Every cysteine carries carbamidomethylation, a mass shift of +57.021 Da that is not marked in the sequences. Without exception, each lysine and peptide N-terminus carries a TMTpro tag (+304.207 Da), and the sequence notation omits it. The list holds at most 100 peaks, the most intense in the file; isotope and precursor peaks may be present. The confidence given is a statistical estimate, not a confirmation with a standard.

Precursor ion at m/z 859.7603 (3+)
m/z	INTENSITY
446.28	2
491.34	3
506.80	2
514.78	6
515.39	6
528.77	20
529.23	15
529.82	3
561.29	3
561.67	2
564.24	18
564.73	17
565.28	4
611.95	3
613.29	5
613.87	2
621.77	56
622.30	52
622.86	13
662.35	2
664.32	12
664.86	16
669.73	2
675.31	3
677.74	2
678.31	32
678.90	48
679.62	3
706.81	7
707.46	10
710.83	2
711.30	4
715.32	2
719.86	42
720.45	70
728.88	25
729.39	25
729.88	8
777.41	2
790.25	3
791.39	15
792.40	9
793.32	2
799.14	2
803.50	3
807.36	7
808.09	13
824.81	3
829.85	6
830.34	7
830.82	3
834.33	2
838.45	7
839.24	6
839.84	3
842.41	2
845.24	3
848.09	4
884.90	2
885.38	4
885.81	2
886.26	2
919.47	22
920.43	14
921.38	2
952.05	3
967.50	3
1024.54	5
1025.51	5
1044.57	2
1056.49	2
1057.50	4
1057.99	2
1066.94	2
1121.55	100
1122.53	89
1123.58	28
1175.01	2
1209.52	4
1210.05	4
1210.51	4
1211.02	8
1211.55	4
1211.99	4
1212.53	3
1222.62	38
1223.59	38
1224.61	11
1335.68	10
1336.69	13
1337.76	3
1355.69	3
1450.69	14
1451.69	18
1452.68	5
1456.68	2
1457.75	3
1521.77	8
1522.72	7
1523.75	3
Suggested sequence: WNGEQHADITPGEYTQLTGR [99%]
Calculated mass: 2576.2580 Da | Precursor mass error: +0.4 ppm | Cleavages seen: 14 of 19 | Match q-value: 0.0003
What each peak is: 1121.55 (y10) | 1122.53 (y10 iso1) | 621.77 (b8++) | 719.86 (b10-H2O++) | 1222.62 (y11) | 678.31 (b9++) | 728.88 (b10++) | 919.47 (b5) | 528.77 (b6++) | 564.24 (b7++) | 791.39 (b4) | 1450.69 (y13) | 920.43 (b5 iso1) | 1335.68 (y12) | 792.40 (b4 iso1) | 1521.77 (y14) | 838.45 (y7) | 1522.72 (y14 iso1) | 1024.54 (y9) | 561.29 (y10++) | 675.31 (y6) | 967.50 (y8) | 611.95 (y11++) | 491.34 (b1) | 952.05 (b14++) | 1355.69 (b9) | 662.35 (b3) | 777.41 (b11++) | 1056.49 (b6) | 446.28 (y4) | 1456.68 (b10)

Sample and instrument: Taxonomy: Streptomyces formicae. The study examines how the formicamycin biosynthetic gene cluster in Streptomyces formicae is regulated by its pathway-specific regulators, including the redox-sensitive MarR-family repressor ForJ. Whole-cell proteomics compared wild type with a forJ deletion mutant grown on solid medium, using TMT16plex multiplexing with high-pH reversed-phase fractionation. Cleavage enzyme: trypsin. Fragmentation by CID; spectra measured on Orbitrap Eclipse. Fragments were measured at unit resolution, so match them within 0.5 m/z.